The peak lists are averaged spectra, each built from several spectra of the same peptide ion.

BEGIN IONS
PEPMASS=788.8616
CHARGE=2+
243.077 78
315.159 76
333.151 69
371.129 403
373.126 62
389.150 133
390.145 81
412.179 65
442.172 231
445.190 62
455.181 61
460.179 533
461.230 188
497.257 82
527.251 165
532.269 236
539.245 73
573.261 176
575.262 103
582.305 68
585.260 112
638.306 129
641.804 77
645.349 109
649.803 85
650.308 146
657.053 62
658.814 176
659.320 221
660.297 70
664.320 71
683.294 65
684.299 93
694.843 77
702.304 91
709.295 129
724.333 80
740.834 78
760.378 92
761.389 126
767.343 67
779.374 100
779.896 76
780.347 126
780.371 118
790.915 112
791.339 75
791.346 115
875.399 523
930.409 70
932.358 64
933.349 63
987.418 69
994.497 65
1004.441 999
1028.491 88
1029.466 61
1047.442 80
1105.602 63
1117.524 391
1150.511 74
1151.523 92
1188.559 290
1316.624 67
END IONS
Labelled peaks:
| m/z | ion |
|---|---|
| 243.077 | b2-H2O |
| 371.129 | b3-H2O |
| 389.150 | b3 |
| 442.172 | b4-H2O |
| 460.179 | b4 |
| 461.230 | y4 |
| 532.269 | y5 |
| 573.261 | b5 |
| 645.349 | y6 |
| 649.803 | y12-H2O++ |
| 650.308 | y12-NH3++ |
| 658.814 | y12++ |
| 659.320 | y12++ isotope |
| 684.299 | b6-H2O |
| 702.304 | b6 |
| 724.333 | y13++ |
| 760.378 | y7 |
| 780.347 | parent-NH3++ |
| 875.399 | y8 |
| 932.358 | b8 |
| 933.349 | b8 isotope |
| 987.418 | y9-NH3 |
| 1004.441 | y9 |
| 1117.524 | y10 |
| 1188.559 | y11 |
| 1316.624 | y12 |
Matches:
#1 EMQAIEDDIANAEK (prob. 0.99)
Modified residues: none; Calculated monoisotopic mass: 1575.7087 Da; Residues whose order the peaks leave open: N11-K14

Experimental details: Derived from Zea mays. Fragmentation technique: CID.